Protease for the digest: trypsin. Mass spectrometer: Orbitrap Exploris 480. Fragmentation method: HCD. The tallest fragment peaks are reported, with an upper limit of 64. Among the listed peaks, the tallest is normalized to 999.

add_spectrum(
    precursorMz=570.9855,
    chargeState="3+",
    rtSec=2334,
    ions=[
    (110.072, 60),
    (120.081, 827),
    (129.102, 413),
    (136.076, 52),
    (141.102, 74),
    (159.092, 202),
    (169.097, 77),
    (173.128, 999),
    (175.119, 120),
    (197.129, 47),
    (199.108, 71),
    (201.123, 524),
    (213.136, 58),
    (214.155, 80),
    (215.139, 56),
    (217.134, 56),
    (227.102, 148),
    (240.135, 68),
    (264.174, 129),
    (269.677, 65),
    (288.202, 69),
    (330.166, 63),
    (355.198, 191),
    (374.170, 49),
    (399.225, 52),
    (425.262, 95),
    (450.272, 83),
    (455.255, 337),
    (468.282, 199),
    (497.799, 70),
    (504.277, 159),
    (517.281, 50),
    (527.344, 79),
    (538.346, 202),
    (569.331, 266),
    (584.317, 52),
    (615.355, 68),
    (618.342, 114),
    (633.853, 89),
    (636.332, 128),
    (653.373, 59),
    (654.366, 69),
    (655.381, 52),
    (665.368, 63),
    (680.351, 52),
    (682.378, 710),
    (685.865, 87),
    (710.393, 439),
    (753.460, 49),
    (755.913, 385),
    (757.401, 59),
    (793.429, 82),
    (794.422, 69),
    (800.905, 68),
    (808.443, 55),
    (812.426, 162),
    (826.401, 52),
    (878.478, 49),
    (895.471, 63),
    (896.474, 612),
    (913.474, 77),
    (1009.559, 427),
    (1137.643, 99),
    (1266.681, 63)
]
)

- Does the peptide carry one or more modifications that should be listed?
  No, none.

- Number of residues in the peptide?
  It contains 14 residues.

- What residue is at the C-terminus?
  The residue is arginine (R).

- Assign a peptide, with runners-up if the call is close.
  SLFPEKLWGDLHLR
Match confidence: very high, 99%

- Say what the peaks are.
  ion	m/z
y1	175.119
y2	288.202
y3	425.262
y3 2+	213.136
y4	538.346
y4 2+	269.677
y5	653.373
y6	710.393
y7	896.474
y8	1009.559
y9	1137.643
y9 2+	569.331
y10 2+	633.853
y11 2+	682.378
y11 3+	455.255
y12 2+	755.913
y12 3+	504.277
b2	201.123
a2	173.128
internal PE-CO	199.108
internal PE	227.102
internal PEK	355.198
internal FPE	374.170
internal PEKL	468.282
internal PEKLW	654.366
immonium H	110.072
immonium F	120.081
immonium W	159.092